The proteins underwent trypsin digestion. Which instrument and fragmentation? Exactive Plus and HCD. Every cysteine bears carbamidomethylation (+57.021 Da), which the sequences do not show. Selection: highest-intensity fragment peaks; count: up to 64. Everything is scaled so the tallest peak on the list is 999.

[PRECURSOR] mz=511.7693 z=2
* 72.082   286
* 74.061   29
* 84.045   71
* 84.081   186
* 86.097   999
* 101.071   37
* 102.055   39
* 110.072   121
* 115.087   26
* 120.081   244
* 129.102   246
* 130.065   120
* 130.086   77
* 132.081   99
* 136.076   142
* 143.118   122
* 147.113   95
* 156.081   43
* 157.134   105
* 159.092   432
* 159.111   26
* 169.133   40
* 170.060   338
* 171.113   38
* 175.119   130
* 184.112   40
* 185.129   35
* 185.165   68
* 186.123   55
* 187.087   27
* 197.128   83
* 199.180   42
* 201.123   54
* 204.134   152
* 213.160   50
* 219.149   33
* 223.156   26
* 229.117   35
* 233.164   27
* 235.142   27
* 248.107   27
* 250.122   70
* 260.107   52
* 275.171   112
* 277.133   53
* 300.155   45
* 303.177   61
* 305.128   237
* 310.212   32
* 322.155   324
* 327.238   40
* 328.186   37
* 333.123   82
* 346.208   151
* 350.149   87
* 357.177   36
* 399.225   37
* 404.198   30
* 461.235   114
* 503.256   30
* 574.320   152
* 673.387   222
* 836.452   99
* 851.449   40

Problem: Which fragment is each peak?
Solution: 147.113 (y1); 204.134 (y2); 275.171 (y3); 346.208 (y4); 461.235 (y5); 574.320 (y6); 673.387 (y7); 836.452 (y8); 350.149 (b2); 129.102 (y1-H2O); 130.086 (y1-NH3); 186.123 (y2-H2O); 322.155 (a2); 503.256 (precursor-NH3++); 185.165 (internal VI-CO); 201.123 (internal ID-CO); 213.160 (internal VI); 229.117 (internal ID); 300.155 (internal IDA); 328.186 (internal VID); 399.225 (internal VIDA); 72.082 (V immonium); 84.081 (K-NH3 immonium); 86.097 (L/I immonium); 136.076 (Y immonium); 159.092 (W immonium)

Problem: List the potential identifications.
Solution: WYVIDAAGK
Estimated confidence: 0.99

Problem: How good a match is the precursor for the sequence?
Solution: The theoretical m/z is 511.7689, which gives an error of +0.7 ppm.